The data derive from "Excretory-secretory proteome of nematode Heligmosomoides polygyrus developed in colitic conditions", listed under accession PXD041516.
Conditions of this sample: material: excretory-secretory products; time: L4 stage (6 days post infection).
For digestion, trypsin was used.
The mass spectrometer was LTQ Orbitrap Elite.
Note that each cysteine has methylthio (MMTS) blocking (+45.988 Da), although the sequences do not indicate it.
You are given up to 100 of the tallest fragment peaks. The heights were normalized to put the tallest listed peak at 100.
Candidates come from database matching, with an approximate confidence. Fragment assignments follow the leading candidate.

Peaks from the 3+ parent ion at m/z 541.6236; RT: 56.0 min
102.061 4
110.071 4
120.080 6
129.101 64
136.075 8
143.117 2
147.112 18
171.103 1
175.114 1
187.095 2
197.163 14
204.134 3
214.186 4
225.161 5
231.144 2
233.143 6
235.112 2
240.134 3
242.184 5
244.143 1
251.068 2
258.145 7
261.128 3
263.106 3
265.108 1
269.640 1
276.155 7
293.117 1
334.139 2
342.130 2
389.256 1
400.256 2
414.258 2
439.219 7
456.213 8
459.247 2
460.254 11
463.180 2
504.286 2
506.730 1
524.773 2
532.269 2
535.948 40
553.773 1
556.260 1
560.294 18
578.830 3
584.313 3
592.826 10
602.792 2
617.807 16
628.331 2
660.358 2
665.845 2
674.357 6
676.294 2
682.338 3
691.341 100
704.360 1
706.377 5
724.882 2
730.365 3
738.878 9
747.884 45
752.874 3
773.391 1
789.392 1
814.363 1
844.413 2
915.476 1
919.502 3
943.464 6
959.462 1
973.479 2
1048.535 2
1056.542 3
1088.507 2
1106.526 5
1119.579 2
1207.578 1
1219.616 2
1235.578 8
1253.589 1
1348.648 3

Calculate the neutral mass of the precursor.
The value is 1621.849 Da, the product of (m/z − 1.00728) and 3.

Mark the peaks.
147.112 is y1 +K, 276.155 is y2 +E, 439.219 is y3 +Y, 706.377 is y6 +PAV, 919.502 is y8 +GR, 460.254 is y8^2, 1048.535 is y9 +E, 524.773 is y9^2, 1119.579 is y10 +A, 560.294 is y10^2, 617.807 is y11^2 +D, 691.341 is y12^2 +F, 747.884 is y13^2 +I, 242.184 is b2 +KI, 389.256 is b3 +F, 504.286 is b4 +D, 704.360 is b6 +AE, 459.247 is b8^2 +GR, 592.826 is b11^2 +PAV, 674.357 is b12^2 +Y, 738.878 is b13^2 +E, 129.101 is y1-H2O, 258.145 is y2-H2O, 682.338 is y12-H2O^2, 225.161 is b2-NH3, 584.313 is b11-NH3^2, 665.845 is b12-NH3^2, 730.365 is b13-NH3^2, 535.948 is p-NH3^3, 334.139 is internal-FDA, 463.180 is internal-FDAE, 120.080 is imm F, 136.075 is imm Y

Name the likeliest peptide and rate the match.
* KIFDAEGRPAVYEK 99%

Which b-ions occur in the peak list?
b2, b3, b4, b6, b8, b11, b12 and b13.

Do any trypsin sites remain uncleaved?
Yes: after K1 (1 in all).